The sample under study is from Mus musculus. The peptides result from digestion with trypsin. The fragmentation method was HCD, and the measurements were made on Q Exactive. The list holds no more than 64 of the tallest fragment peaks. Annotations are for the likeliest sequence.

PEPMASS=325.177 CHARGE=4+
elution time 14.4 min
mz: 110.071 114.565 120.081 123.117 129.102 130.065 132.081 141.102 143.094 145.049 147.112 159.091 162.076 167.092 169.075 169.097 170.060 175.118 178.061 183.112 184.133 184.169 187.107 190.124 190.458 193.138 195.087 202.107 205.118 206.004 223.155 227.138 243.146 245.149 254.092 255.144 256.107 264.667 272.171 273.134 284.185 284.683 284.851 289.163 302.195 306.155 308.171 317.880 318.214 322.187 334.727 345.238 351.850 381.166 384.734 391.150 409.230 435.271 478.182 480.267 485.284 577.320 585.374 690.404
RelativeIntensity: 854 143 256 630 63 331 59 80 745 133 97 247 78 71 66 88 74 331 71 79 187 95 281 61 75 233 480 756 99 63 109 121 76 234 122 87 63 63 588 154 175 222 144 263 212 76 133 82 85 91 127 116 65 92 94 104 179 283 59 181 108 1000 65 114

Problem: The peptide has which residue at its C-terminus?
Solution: R = arginine.

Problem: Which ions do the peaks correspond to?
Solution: immonium H = 110.071, immonium W = 159.091, y1 = 175.118, y3++ = 205.118, y2-NH3 = 255.144, y2 = 272.171, y5++ = 289.163, int. PAH = 306.155, int. GHI = 308.171, int. WGH = 381.166, y3 = 409.230, y4 = 480.267, y5 = 577.320, y6 = 690.404

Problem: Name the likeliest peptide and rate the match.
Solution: LNWGHIPAHPR 0.99

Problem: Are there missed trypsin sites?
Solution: No missed cleavages.

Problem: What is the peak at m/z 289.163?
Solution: Ion: y5++. m/z: 289.163. Corresponds to the last 5 residues (PAHPR), charge 2+.